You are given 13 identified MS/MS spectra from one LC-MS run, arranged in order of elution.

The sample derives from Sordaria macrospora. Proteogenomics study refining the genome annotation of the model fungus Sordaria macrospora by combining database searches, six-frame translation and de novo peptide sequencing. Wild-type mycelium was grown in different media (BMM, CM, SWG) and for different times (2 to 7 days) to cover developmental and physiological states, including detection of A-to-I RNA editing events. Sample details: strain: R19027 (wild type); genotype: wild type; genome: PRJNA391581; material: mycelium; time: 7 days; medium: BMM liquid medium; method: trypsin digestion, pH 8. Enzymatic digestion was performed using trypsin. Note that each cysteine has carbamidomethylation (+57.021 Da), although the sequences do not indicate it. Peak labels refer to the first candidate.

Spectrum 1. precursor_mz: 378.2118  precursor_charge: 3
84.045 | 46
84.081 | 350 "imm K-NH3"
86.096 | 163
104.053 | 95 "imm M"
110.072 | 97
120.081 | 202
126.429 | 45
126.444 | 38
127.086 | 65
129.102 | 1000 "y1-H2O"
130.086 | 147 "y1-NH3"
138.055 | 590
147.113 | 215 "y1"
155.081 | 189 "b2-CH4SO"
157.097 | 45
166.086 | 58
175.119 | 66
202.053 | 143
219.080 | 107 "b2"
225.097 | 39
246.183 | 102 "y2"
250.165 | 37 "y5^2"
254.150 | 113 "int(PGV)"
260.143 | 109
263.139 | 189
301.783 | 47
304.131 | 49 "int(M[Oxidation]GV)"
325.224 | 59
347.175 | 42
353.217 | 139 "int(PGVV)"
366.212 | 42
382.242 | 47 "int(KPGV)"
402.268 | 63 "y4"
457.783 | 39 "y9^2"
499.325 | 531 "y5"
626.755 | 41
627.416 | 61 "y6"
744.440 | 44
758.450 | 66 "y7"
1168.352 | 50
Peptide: AM[Oxidation]GVMKPGVVK
Match confidence: confident, 99%
Chemical formula: C49H89N13O13S2
Calculated monoisotopic mass: 1131.6144 Da

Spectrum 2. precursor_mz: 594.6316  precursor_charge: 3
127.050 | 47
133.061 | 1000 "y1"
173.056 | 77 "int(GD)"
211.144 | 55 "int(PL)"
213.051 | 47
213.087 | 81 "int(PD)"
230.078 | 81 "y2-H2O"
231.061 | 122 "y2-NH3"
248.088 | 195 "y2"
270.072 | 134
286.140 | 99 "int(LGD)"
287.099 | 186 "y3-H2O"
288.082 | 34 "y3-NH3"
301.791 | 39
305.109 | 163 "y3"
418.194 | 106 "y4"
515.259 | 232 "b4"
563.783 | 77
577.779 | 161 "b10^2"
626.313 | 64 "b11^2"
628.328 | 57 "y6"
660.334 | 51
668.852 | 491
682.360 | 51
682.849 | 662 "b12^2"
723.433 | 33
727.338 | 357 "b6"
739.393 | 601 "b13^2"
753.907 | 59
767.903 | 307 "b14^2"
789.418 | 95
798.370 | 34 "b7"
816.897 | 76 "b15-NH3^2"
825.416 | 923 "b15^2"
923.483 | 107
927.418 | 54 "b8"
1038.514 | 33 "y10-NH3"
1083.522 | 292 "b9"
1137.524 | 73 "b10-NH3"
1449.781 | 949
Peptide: RETQPDAERAPLLGDN
Match confidence: confident, 99%
Chemical formula: C73H120N24O28
Calculated monoisotopic mass: 1780.8704 Da

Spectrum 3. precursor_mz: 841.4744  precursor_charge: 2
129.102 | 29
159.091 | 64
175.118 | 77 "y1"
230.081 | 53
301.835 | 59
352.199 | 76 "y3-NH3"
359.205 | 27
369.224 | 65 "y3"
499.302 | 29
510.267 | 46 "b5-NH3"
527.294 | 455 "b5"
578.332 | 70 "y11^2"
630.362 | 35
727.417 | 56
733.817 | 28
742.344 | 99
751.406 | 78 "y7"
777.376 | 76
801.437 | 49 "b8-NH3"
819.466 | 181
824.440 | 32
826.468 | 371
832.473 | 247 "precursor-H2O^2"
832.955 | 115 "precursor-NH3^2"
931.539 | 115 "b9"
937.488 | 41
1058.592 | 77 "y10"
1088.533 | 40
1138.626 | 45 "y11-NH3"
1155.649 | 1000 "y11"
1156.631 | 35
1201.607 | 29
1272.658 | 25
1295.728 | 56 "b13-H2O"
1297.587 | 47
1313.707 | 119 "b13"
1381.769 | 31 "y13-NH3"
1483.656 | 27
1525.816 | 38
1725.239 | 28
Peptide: SPVSRPPPLPPTSPPR
Match confidence: probable, 90%
Chemical formula: C76H124N22O21
Calculated monoisotopic mass: 1680.9311 Da

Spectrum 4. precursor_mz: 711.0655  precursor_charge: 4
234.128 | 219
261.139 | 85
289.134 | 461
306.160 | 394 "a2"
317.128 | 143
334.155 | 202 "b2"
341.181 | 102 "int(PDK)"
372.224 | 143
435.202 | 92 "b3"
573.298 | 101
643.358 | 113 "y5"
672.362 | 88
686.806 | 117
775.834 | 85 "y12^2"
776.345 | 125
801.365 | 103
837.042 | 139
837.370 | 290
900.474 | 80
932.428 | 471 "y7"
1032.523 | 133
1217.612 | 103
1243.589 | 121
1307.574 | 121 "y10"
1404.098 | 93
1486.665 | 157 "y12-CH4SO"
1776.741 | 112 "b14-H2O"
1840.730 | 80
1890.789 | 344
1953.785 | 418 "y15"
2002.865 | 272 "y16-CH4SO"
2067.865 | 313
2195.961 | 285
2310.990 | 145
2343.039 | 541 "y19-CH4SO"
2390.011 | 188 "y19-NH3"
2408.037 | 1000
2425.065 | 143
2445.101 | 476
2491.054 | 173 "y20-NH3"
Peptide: WFTPDKLNCENEM[Oxidation]LDCENPTRR
Match confidence: probable, 90%
Chemical formula: C118H181N35O41S3
Calculated monoisotopic mass: 2840.2316 Da

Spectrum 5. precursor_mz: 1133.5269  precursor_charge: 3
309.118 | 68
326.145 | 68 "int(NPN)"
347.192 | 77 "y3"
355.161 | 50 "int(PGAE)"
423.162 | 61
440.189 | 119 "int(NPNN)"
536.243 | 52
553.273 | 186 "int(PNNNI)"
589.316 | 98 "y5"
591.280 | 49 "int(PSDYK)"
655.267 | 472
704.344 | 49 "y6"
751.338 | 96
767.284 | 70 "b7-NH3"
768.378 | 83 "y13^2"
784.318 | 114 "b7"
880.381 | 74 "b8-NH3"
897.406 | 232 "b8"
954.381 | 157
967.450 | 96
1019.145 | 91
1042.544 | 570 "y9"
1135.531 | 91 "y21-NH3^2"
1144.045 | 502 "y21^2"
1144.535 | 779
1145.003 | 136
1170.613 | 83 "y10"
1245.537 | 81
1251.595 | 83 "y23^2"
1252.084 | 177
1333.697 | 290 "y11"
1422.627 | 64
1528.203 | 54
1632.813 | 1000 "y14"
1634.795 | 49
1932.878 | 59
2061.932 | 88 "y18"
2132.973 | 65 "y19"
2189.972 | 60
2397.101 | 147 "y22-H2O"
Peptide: [Acetyl]-STNPNNNISQPGAEGQDPSDYKPQLDEIAEK
Match confidence: probable, 90%
Chemical formula: C142H220N40O57
Calculated monoisotopic mass: 3397.5546 Da

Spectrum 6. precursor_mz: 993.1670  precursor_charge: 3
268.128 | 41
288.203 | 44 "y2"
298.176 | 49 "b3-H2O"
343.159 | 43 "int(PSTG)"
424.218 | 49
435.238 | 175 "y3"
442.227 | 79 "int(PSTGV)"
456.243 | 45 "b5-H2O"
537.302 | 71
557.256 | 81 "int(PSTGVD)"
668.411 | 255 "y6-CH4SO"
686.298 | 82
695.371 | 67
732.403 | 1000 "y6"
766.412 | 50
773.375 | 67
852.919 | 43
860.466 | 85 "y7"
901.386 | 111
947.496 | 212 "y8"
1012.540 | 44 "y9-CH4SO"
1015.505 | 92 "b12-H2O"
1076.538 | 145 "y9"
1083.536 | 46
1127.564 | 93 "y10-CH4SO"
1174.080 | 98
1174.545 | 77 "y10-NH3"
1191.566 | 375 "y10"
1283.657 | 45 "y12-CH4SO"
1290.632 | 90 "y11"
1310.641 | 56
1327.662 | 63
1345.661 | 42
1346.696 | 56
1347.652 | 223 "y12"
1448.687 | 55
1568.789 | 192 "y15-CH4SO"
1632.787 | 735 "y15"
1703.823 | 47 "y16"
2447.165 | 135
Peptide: ITTASVSAASGSIQAPSTGVDESQPTVM[Oxidation]LR
Match confidence: probable, 90%
Chemical formula: C123H209N35O48S
Calculated monoisotopic mass: 2976.4710 Da

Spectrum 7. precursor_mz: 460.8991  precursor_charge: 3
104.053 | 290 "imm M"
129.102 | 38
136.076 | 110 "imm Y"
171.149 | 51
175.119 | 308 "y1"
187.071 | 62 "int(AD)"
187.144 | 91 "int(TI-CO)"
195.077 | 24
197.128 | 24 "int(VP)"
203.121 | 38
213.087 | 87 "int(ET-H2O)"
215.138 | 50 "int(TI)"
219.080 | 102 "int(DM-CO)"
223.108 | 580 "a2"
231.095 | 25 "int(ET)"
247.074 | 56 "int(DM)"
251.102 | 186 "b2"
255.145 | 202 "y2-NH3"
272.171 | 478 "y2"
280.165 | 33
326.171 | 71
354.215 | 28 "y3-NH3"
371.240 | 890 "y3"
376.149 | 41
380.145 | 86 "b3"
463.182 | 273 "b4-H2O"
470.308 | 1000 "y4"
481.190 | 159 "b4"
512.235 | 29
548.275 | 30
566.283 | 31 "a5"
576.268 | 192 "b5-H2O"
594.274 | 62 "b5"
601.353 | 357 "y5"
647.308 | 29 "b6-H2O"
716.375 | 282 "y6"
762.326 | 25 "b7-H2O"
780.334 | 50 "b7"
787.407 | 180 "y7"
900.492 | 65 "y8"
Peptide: SYETIADMVVPR
Match confidence: confident, 99%
Chemical formula: C60H97N15O20S
Calculated monoisotopic mass: 1379.6755 Da

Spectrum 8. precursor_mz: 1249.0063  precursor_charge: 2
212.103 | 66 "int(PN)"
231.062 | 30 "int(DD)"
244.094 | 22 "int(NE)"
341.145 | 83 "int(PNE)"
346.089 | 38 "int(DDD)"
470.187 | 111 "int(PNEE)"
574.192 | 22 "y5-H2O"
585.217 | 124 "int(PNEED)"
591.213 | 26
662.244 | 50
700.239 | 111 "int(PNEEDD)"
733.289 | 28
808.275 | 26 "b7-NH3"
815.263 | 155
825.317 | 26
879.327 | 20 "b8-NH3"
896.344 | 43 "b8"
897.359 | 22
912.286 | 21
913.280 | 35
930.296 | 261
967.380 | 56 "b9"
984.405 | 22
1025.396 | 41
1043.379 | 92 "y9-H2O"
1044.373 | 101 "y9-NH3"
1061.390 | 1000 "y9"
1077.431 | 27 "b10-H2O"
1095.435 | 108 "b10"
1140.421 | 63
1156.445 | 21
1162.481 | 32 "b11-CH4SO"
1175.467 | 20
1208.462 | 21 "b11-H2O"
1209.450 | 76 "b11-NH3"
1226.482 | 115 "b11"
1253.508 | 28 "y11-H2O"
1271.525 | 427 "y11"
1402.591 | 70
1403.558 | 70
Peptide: YAAEM[Oxidation]NEAAQMPLPNEEDDDDL
Match confidence: probable, 90%
Chemical formula: C102H153N25O44S2
Calculated monoisotopic mass: 2495.9945 Da

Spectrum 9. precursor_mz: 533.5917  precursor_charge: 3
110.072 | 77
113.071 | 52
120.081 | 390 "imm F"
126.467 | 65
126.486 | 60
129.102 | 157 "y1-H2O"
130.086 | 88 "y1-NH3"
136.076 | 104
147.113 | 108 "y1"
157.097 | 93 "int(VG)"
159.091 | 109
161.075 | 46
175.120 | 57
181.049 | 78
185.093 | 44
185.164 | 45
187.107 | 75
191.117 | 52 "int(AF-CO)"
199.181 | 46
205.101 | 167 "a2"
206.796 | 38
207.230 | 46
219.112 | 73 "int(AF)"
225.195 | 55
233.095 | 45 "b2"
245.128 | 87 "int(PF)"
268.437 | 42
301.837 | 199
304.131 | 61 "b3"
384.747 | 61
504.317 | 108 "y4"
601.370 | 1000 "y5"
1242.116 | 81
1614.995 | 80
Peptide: TMAFEVGM[Oxidation]DPPFLK
Match confidence: probable, 90%
Chemical formula: C73H111N15O21S2
Calculated monoisotopic mass: 1597.7520 Da

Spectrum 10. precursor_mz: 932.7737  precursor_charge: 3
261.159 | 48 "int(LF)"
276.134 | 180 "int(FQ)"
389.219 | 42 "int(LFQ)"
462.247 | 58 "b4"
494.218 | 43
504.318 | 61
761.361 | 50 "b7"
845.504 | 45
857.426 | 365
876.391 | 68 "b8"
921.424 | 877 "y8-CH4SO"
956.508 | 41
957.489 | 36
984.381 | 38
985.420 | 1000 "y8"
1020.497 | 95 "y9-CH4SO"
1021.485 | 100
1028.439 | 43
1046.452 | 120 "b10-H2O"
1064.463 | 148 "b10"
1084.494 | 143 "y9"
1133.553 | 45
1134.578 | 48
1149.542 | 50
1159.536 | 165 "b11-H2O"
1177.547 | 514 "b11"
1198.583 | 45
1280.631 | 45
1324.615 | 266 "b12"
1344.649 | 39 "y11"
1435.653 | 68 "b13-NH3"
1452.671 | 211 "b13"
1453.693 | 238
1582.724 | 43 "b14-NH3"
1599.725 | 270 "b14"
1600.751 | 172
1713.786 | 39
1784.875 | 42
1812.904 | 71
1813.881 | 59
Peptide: SAFRPSDDSTLFQFLVPSNM[Oxidation]M[Oxidation]FAR
Match confidence: probable, 90%
Chemical formula: C124H186N32O38S2
Calculated monoisotopic mass: 2795.3047 Da

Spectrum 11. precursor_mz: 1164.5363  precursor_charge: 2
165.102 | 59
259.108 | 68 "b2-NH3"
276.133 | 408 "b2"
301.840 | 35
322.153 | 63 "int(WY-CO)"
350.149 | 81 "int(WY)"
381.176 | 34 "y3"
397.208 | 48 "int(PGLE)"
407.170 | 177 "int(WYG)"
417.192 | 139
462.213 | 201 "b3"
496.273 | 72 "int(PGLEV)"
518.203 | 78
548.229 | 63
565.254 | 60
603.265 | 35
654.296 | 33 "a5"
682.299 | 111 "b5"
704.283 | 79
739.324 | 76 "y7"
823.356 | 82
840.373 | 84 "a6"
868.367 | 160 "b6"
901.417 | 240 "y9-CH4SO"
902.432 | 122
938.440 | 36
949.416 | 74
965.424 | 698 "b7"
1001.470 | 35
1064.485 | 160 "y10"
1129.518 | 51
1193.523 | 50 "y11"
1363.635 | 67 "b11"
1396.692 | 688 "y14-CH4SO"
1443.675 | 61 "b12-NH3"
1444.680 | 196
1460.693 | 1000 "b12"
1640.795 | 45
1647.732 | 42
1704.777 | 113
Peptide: FQWYGWPGLEVPESEAASM[Oxidation]K
Match confidence: confident, 99%
Chemical formula: C108H150N24O32S
Calculated monoisotopic mass: 2327.0569 Da

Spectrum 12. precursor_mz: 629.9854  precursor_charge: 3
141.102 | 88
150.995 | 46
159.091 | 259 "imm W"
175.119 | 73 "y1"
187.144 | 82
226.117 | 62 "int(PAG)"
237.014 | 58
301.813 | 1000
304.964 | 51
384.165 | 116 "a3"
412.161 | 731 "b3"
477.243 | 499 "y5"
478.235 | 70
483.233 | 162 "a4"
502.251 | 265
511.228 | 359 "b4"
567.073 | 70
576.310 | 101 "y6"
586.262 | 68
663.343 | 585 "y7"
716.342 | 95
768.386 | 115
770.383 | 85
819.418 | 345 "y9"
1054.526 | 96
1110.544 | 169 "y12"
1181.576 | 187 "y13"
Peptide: [Gln->pyro-Glu]-QNWVVPAGSFGVSVGASSR
Match confidence: confident, 99%
Chemical formula: C84H126N24O26
Calculated monoisotopic mass: 1886.9275 Da

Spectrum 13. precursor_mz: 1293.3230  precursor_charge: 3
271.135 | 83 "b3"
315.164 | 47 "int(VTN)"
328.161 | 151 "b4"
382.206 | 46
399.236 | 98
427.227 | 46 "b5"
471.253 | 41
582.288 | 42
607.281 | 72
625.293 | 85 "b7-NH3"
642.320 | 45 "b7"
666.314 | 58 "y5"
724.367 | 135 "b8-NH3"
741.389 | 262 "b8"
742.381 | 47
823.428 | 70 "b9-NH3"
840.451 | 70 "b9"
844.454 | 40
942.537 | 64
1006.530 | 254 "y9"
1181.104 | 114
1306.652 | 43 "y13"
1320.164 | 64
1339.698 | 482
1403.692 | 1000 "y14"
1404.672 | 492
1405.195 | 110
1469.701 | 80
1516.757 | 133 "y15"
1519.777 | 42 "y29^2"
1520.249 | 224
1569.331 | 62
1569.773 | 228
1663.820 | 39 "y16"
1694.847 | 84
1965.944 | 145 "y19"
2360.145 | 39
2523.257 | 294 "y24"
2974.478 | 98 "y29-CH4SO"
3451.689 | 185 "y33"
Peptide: AAQGVTNVVTEGIDYPALLSTNFLPGGADLGGISEM[Oxidation]KR
Match confidence: probable, 90%
Chemical formula: C169H273N45O57S
Calculated monoisotopic mass: 3876.9568 Da